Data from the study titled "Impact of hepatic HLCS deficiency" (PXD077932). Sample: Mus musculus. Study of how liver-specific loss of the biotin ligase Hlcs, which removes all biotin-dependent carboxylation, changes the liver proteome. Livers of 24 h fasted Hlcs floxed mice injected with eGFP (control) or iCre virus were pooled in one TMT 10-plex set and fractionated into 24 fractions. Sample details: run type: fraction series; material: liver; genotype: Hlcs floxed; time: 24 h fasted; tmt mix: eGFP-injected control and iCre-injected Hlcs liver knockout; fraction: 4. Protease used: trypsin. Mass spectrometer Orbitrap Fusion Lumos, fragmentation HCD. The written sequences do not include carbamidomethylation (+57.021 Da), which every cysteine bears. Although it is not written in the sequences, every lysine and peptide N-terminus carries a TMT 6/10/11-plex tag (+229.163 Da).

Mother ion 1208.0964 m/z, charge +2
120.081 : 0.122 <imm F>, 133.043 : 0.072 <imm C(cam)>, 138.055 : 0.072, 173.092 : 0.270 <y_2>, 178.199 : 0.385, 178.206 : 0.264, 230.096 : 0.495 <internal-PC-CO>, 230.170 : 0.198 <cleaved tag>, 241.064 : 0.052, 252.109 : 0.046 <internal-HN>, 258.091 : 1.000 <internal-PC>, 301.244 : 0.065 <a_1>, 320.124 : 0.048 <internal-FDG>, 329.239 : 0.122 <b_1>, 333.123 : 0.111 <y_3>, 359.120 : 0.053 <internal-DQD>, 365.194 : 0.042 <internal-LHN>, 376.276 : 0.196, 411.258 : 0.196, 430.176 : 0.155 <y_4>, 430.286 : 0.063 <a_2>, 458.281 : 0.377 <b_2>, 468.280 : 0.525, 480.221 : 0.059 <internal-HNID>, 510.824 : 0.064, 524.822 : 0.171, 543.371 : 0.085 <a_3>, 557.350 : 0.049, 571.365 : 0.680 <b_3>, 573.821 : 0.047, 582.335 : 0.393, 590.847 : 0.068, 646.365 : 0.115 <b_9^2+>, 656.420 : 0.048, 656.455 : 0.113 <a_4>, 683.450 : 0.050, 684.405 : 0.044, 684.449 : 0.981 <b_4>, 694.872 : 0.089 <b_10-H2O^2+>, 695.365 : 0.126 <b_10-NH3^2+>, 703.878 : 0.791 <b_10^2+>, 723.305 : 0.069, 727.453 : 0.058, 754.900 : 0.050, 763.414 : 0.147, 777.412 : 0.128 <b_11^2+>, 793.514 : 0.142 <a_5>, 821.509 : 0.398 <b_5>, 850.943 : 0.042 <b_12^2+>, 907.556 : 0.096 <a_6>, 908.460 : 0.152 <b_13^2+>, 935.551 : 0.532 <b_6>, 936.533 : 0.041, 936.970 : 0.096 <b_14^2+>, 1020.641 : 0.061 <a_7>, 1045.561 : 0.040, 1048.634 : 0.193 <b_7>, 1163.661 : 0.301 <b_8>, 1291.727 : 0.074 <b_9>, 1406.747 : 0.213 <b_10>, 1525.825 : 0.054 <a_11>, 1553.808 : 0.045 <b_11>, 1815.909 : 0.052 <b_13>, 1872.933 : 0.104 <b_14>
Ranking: {"VELLHNIDQDFFDGLPCPG": "99%"}
Elemental formula: C106[13C]4H164N25[15N]O33S
Matched intensity: 75%
Measured neutral mass: 2414.178 Da